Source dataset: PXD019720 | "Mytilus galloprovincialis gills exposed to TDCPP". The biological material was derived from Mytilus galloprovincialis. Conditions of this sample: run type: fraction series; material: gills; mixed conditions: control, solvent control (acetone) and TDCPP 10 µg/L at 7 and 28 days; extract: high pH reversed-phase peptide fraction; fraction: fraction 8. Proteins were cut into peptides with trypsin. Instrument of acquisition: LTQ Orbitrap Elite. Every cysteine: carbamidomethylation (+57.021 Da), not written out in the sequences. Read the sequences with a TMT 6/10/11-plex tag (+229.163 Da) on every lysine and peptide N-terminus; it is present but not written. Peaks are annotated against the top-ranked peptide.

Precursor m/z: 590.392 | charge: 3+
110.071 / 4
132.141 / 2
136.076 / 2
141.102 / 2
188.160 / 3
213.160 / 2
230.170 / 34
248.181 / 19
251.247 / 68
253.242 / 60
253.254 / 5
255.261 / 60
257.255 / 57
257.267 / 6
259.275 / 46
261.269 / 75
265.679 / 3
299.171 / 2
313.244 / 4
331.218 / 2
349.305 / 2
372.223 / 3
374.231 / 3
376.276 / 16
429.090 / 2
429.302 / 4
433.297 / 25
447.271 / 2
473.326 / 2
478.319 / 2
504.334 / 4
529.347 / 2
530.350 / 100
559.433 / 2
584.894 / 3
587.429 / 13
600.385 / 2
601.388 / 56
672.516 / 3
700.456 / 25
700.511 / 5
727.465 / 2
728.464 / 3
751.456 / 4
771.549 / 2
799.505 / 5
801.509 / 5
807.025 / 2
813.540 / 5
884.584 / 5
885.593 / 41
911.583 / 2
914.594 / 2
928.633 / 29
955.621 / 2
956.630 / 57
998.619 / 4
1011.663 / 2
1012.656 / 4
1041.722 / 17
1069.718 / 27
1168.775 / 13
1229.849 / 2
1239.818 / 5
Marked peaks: y(1) at 376.276; y(2) at 433.297; y(3) at 530.350; y(3) 2+ at 265.679; y(4) at 601.388; y(5) at 700.456; y(6) at 813.540; y(7) at 884.584; y(8) at 998.619; b(1) at 587.429; b(2) at 700.511; b(3) at 771.549; b(4) at 885.593; b(5) at 956.630; b(6) at 1069.718; b(7) at 1168.775; b(7) 2+ at 584.894; b(8) at 1239.818; a(1) at 559.433; a(2) at 672.516; a(5) at 928.633; a(6) at 1041.722; int(IV) at 213.160; int(IAN) at 299.171; tag ion at 230.170
Proposed peptide: KIANAIVAPGK
Confidence: firm
Alternatives: none found
Modified residues: only the fixed ones
Chemical formula: C73[13C]12H148N17[15N]3O19
Intensity explained: 51%
Bond coverage: 10 of 10
Precursor neutral mass: 1768.154 Da
Residues whose order the peaks leave open: none